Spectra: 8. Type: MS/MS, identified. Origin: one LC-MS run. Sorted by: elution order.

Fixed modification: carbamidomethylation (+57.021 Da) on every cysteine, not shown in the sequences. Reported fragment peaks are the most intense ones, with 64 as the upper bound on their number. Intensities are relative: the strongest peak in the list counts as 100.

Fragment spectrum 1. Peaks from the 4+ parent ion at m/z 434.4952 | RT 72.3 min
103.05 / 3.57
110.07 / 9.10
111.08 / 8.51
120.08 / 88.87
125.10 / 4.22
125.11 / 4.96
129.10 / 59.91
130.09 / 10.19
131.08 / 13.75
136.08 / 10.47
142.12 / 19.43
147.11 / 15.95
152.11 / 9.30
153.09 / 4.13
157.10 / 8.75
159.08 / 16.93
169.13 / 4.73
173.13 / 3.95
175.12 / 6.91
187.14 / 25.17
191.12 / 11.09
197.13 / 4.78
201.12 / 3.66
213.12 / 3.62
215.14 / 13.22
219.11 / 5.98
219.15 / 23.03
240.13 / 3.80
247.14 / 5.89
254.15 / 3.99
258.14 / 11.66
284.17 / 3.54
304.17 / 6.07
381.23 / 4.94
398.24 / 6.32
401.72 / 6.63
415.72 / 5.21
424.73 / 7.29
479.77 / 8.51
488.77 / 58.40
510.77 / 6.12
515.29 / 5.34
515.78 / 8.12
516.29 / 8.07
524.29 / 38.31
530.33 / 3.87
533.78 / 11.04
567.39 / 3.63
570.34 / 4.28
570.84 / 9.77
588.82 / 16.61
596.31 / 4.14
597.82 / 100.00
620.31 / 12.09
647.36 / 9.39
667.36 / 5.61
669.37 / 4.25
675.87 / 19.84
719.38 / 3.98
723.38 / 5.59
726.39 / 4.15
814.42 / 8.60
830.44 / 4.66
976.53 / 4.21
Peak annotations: 147.11 is y1+, 284.17 is y2+, 381.23 is y3+, 191.12 is y3++, 723.38 is y7+, 976.53 is y9+, 488.77 is y9++, 524.29 is y10++, 597.82 is y11++, 647.36 is y12++, 675.87 is y13++, 129.10 is y1-H2O+, 130.09 is y1-NH3+, 479.77 is y9-H2O++, 515.29 is y10-H2O++, 588.82 is y11-H2O++, 667.36 is y13-NH3++, 213.12 is b4-NH3++, 669.37 is b13-NH3++, 131.08 is internal-TG-CO, 157.10 is internal-GV, 159.08 is internal-TG, 187.14 is internal-LT-CO, 197.13 is internal-LT-H2O, 215.14 is internal-LT, 219.11 is internal-FA, 219.15 is internal-VF-CO, 240.13 is internal-TGV-H2O, 247.14 is internal-VF, 258.14 is internal-TGV, 304.17 is internal-GVF, 596.31 is internal-PRPSTG, 110.07 is immonium H, 120.08 is immonium F
Putative peptide: [Acetyl]-KLTGVFAPRPSTGPHK [good, 85%]
Modifications: acetylation on the N-terminus; Chemical formula: C79H127N23O21; Bonds covered: 9 of 15; Observed mass: 1733.952 Da

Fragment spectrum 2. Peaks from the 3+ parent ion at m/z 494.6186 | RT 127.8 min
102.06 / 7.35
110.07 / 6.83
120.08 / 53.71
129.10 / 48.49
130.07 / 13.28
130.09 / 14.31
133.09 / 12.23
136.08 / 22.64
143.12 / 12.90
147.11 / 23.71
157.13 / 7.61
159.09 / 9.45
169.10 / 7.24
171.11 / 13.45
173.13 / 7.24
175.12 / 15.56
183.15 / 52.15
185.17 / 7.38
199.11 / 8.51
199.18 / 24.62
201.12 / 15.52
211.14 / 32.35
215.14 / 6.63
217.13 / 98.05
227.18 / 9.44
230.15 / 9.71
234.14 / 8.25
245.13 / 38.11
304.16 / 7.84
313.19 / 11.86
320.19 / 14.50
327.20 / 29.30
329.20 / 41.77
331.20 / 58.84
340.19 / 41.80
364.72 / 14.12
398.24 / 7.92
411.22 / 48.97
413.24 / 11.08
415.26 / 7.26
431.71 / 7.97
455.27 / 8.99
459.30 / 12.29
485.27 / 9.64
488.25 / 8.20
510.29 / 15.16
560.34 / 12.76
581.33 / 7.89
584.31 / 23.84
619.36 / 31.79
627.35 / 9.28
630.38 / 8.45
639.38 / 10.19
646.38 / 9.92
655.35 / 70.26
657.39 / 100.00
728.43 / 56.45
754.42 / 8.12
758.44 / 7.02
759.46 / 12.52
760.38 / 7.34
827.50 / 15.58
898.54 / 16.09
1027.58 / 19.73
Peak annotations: 147.11 is y1+, 234.14 is y2+, 331.20 is y3+, 459.30 is y4+, 230.15 is y4++, 560.34 is y5+, 657.39 is y6+, 329.20 is y6++, 728.43 is y7+, 364.72 is y7++, 827.50 is y8+, 898.54 is y9+, 1027.58 is y10+, 619.36 is y12++, 413.24 is y12+++, 245.13 is b2+, 455.27 is b4+, 584.31 is b5+, 655.35 is b6+, 754.42 is b7+, 129.10 is y1-H2O+, 130.09 is y1-NH3+, 313.19 is y3-H2O+, 639.38 is y6-H2O+, 320.19 is y6-H2O++, 217.13 is a2+, 627.35 is a6+, 143.12 is internal-AV-CO, 169.10 is internal-AP, 171.11 is internal-AV, 183.15 is internal-PL-CO, 199.11 is internal-PT, 211.14 is internal-PL, 327.20 is internal-PTK, 340.19 is internal-PLE, 398.24 is internal-APTK, 411.22 is internal-PLEA, 510.29 is internal-PLEAV, 581.33 is internal-PLEAVA, 102.06 is immonium E, 120.08 is immonium F
Putative peptide: PFPLEAVAPTKPSK [firm, 99%]
Modifications: none; Chemical formula: C70H112N16O19; Bonds covered: 11 of 13; Observed mass: 1480.834 Da

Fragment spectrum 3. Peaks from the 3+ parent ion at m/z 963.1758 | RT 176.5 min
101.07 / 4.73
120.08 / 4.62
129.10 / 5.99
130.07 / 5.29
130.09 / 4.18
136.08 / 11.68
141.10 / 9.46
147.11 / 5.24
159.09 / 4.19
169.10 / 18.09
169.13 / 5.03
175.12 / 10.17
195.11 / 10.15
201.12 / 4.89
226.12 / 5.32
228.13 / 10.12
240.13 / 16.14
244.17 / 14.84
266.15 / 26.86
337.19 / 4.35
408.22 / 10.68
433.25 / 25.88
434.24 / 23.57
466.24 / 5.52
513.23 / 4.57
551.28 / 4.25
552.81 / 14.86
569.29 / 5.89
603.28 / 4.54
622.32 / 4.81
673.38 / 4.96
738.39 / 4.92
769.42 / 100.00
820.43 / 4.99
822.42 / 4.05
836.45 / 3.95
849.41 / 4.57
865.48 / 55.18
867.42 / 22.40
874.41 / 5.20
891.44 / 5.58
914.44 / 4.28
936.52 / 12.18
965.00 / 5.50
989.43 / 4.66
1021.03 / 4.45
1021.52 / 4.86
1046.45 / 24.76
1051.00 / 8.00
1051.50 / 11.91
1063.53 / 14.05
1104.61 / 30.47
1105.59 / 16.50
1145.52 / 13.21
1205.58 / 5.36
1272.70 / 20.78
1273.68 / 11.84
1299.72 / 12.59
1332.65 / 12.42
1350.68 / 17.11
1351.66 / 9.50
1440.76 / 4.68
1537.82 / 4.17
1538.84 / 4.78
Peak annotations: 147.11 is y1+, 244.17 is y2+, 865.48 is y9+, 433.25 is y9++, 936.52 is y10+, 1104.61 is y12+, 552.81 is y12++, 1272.70 is y14+, 1537.82 is y17+, 769.42 is y17++, 169.10 is b2+, 738.39 is b8+, 867.42 is b9+, 1063.53 is b11+, 1350.68 is b13+, 129.10 is y1-H2O+, 130.09 is y1-NH3+, 337.19 is b4-H2O+, 849.41 is b9-H2O+, 1332.65 is b13-H2O+, 141.10 is a2+, 228.13 is a3+, 195.11 is internal-PP, 226.12 is internal-PQ, 240.13 is internal-APA, 266.15 is internal-PPA, 408.22 is internal-PAPAA, 434.24 is internal-PPAPA, 551.28 is internal-PPSTPA, 622.32 is internal-PQAEPV, 101.07 is immonium Q, 159.09 is immonium W
Putative peptide: PASVSPQAEPVWTPPAPAPAAPPSTPAAPK [good, 90%]
Modifications: none; Chemical formula: C133H203N33O39; Bonds covered: 11 of 29; Observed mass: 2886.506 Da

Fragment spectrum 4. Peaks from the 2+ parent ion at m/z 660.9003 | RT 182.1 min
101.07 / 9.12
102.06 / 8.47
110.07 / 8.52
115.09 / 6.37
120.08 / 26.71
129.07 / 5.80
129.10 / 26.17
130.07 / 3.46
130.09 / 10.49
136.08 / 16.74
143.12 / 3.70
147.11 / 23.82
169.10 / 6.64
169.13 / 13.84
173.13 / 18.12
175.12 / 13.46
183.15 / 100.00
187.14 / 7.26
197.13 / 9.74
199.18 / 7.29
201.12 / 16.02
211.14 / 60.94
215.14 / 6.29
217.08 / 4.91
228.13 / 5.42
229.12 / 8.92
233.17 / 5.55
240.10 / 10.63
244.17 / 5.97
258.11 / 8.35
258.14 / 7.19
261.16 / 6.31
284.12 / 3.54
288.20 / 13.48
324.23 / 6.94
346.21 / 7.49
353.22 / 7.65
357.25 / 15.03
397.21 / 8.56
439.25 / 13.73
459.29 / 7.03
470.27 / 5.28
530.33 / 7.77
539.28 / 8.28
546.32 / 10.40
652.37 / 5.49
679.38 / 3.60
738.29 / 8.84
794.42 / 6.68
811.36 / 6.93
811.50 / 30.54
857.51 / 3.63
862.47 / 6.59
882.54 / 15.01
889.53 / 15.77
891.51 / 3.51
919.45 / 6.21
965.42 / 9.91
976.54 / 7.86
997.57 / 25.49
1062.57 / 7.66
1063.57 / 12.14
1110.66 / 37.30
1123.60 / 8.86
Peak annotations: 147.11 is y1+, 346.21 is y3+, 459.29 is y4+, 530.33 is y5+, 811.50 is y8+, 882.54 is y9+, 997.57 is y10+, 1110.66 is y11+, 211.14 is b2+, 324.23 is b3+, 439.25 is b4+, 129.10 is y1-H2O+, 130.09 is y1-NH3+, 258.14 is y2-NH3+, 183.15 is a2+, 169.10 is internal-AP, 201.12 is internal-ID-CO, 229.12 is internal-ID, 284.12 is internal-DAP, 353.22 is internal-APAL, 397.21 is internal-IDAP, 101.07 is immonium Q
Putative peptide: PIIDAPALALAQK [firm, 99%]
Modifications: none; Chemical formula: C61H105N15O17; Bonds covered: 8 of 12; Observed mass: 1319.786 Da

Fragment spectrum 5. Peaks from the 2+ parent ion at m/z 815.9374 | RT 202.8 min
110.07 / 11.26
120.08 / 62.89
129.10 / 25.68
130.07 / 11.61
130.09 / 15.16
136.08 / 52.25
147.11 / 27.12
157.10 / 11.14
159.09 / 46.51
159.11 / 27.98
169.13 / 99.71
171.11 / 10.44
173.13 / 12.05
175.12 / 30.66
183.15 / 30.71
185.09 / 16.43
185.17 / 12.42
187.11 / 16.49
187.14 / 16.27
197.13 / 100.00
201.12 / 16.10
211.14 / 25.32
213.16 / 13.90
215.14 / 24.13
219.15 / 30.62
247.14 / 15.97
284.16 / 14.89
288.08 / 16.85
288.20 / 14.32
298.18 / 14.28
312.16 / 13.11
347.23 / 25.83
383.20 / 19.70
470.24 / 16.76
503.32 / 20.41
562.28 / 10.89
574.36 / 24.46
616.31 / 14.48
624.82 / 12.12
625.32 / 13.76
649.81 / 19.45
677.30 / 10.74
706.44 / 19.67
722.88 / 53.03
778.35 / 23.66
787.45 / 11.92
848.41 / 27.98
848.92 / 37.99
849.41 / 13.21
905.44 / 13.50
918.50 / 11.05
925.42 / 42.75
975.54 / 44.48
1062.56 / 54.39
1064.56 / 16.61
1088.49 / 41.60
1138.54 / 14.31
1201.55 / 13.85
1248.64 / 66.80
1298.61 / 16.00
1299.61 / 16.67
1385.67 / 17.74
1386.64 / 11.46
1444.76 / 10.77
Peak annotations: 147.11 is y1+, 347.23 is y3+, 503.32 is y5+, 574.36 is y6+, 918.50 is y9+, 975.54 is y10+, 1062.56 is y11+, 1248.64 is y12+, 624.82 is y12++, 1444.76 is y14+, 722.88 is y14++, 187.11 is b2+, 284.16 is b3+, 129.10 is y1-H2O+, 130.09 is y1-NH3+, 616.31 is y12-NH3++, 159.11 is a2+, 470.24 is internal-PVWS, 159.09 is immonium W, 625.32 is y12++ isotope
Putative peptide: SVPVWSGMNVAGVSLK [firm, 99%]
Modifications: none; Chemical formula: C73H119N19O21S; Bonds covered: 10 of 15; Observed mass: 1629.860 Da

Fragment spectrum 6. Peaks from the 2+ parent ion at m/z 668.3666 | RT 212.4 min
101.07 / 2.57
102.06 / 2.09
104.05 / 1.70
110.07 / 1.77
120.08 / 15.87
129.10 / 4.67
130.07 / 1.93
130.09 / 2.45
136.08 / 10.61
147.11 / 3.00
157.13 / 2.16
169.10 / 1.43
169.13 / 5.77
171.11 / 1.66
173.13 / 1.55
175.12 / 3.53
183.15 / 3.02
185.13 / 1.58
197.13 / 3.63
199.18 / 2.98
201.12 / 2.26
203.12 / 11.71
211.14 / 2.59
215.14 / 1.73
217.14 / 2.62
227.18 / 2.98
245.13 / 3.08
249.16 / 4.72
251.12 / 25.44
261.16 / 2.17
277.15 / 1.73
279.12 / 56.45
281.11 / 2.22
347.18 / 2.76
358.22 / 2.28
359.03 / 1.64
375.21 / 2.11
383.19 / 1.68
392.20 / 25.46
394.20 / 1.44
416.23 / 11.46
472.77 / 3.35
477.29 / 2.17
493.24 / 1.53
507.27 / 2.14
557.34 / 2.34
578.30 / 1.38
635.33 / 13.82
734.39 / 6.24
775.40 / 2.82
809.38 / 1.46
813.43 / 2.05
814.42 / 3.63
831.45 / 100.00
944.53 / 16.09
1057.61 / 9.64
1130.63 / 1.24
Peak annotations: 175.12 is y1+, 507.27 is y4+, 578.30 is y5+, 635.33 is y6+, 734.39 is y7+, 831.45 is y8+, 416.23 is y8++, 944.53 is y9+, 472.77 is y9++, 1057.61 is y10+, 279.12 is b2+, 392.20 is b3+, 814.42 is y8-NH3+, 251.12 is a2+, 169.13 is internal-PV-CO, 183.15 is internal-LP-CO, 197.13 is internal-PV, 199.18 is internal-IL-CO, 211.14 is internal-LP, 217.14 is internal-MI-CO, 227.18 is internal-IL, 245.13 is internal-MI, 358.22 is internal-MIL, 104.05 is immonium M, 120.08 is immonium F
Putative peptide: FMILPVGAANFR [firm, 99%]
Modifications: none; Chemical formula: C63H98N16O14S; Bonds covered: 8 of 11; Observed mass: 1334.719 Da

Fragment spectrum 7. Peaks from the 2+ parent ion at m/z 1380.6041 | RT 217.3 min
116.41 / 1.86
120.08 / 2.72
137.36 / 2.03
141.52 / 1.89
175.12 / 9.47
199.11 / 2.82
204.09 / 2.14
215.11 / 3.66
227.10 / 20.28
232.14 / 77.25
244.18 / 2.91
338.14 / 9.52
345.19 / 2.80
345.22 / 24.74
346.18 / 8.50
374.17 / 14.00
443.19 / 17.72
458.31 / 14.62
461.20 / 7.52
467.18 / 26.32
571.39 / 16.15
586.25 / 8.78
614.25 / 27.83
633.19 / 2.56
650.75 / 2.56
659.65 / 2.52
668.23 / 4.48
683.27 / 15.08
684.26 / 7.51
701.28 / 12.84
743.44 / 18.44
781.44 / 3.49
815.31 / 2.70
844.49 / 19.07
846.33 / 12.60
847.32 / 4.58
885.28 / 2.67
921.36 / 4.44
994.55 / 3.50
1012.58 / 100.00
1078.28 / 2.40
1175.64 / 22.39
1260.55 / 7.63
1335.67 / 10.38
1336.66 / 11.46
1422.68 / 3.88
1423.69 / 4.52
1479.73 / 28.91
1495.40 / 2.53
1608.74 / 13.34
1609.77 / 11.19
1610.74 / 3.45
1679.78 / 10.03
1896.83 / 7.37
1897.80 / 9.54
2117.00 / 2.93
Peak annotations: 175.12 is y1+, 232.14 is y2+, 345.22 is y3+, 458.31 is y4+, 571.39 is y5+, 743.44 is y7+, 844.49 is y8+, 1012.58 is y10+, 1175.64 is y11+, 1335.67 is y12+, 1422.68 is y13+, 1479.73 is y14+, 1679.78 is y16+, 1896.83 is y18+, 1260.55 is y23++, 338.14 is b3+, 467.18 is b4+, 614.25 is b5+, 701.28 is b6+, 921.36 is b8+, 215.11 is y2-NH3+, 683.27 is b6-H2O+, 684.26 is b6-NH3+, 846.33 is b7-H2O+, 847.32 is b7-NH3+, 586.25 is a5+, 199.11 is internal-EP-CO, 227.10 is internal-EP, 374.17 is internal-PEF, 461.20 is internal-PEFS, 120.08 is immonium F, 1336.66 is y12+ isotope, 1423.69 is y13+ isotope
Putative peptide: [Gln->pyro-Glu]-QEPEFSYGCAEGSCYPATGDLLIGR [firm, 99%]
Modifications: cyclisation to pyroglutamate on the N-terminus; Chemical formula: C119H174N30O42S2; Bonds covered: 20 of 24; Observed mass: 2759.194 Da

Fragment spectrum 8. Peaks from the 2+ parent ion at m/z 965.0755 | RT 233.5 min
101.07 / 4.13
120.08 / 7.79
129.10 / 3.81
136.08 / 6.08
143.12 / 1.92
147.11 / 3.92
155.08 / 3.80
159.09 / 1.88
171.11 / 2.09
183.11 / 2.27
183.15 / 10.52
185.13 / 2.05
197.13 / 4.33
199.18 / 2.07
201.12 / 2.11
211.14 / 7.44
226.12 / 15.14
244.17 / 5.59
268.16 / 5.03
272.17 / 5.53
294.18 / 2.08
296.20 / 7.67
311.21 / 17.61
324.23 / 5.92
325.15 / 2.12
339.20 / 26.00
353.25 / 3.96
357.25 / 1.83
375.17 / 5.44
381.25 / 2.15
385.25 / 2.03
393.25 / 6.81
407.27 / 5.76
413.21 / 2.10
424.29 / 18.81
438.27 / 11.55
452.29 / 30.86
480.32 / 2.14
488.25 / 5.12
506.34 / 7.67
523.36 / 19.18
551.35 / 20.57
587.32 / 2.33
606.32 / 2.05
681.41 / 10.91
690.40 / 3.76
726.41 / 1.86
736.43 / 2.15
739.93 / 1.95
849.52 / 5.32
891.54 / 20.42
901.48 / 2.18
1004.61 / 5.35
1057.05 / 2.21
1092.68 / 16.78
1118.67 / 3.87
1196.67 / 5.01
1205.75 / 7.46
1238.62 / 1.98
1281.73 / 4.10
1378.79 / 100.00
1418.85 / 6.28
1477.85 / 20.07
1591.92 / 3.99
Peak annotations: 272.17 is y2+, 681.41 is y7+, 891.54 is y9+, 1004.61 is y10+, 1118.67 is y11+, 1281.73 is y12+, 1378.79 is y13+, 1477.85 is y14+, 226.12 is b3+, 339.20 is b4+, 452.29 is b5+, 551.35 is b6+, 101.07 is a2+, 311.21 is a4+, 424.29 is a5+, 523.36 is a6+, 155.08 is internal-GP, 183.15 is internal-PL-CO, 197.13 is internal-VP, 211.14 is internal-PL, 268.16 is internal-GPL, 296.20 is internal-VVP, 324.23 is internal-PLI, 375.17 is internal-PYN, 381.25 is internal-GPLI, 488.25 is internal-PYNL, 136.08 is immonium Y
Putative peptide: AGPLIVPYNLPLPGGVVPR [firm, 99%]
Modifications: none; Chemical formula: C92H149N23O22; Bonds covered: 10 of 18; Observed mass: 1928.136 Da

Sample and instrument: Sample organism: Homo sapiens. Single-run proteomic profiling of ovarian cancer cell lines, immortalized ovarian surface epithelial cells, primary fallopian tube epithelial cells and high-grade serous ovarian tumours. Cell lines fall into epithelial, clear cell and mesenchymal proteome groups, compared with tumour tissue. Sample details: material: cell line; strain: OVISE. Fragmentation mode: HCD.